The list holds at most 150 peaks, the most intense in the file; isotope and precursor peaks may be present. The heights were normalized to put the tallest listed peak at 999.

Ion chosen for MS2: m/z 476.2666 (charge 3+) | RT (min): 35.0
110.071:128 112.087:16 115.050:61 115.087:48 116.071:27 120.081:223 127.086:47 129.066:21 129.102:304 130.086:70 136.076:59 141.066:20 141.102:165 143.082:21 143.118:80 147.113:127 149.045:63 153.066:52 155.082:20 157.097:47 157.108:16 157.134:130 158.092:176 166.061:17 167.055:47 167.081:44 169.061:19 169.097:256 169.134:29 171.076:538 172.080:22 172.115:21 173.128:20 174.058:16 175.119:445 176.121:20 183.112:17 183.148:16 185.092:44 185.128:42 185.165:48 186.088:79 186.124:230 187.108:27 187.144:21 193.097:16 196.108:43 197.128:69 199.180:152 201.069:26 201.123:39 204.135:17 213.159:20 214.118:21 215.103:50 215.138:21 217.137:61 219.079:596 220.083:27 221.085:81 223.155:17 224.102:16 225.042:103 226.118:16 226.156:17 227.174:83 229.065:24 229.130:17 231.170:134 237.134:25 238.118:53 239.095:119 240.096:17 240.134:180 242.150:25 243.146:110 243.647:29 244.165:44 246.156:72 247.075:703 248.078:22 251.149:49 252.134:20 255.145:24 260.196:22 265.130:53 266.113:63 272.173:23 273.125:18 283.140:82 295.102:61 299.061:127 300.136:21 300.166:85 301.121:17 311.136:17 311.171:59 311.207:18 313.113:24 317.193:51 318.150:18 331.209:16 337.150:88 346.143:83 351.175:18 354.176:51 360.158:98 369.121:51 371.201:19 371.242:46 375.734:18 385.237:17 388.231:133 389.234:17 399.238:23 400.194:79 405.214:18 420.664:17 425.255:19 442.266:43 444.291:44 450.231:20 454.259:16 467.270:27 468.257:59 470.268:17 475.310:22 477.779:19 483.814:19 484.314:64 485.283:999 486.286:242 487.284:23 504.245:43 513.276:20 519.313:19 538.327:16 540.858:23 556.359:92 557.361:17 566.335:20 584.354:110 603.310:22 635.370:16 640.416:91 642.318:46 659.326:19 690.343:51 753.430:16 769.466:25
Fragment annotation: 112.087: R-NH3 immonium | 157.108: y1-H2O | 158.092: y1-NH3 | 175.119: y1 | 176.121: y1 iso1 | 214.118: int(AAA) | 219.079: a2 | 220.083: a2 iso1 | 229.065: b2-H2O | 229.130: y2-NH3 | 240.134: int(PAA) | 243.146: y5++ | 243.647: y5++ iso1 | 246.156: y2 | 247.075: b2 | 248.078: b2 iso1 | 300.166: y3-NH3 | 311.171: int(PAAA) | 317.193: y3 | 360.158: b3 | 371.201: y4-NH3 | 385.237: y7++ | 388.231: y4 | 389.234: y4 iso1 | 399.238: int(NK[Carbamidomethyl]V) | 468.257: y5-NH3 | 470.268: p-H2O+++ | 485.283: y5 | 486.286: y5 iso1 | 487.284: y5 iso2 | 584.354: y6 | 769.466: y7
Proposed peptides: {"DMLLANK[Carbamidomethyl]VPAAAR": "fairly confident"}
Modifications: carbamidomethylation on K7 | Elemental formula: C61H107N19O18S | Calculated monoisotopic mass: 1425.7762 Da | Mass error: +1.2 ppm | Share of listed intensity explained: 41% | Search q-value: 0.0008 | Neutral mass: 1425.778 Da | Order taken from the database: D1-M2, L4-N6

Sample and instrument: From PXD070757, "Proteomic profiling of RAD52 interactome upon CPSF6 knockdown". Sample species: Homo sapiens. Conditions of this sample: strain: HEK293T; material: cells; treatment: RAD52-FLAG bait; extract: anti-FLAG immunoprecipitation. Protein digestion was performed with trypsin. The peptide ions were fragmented by HCD; the mass spectrometer was Q Exactive.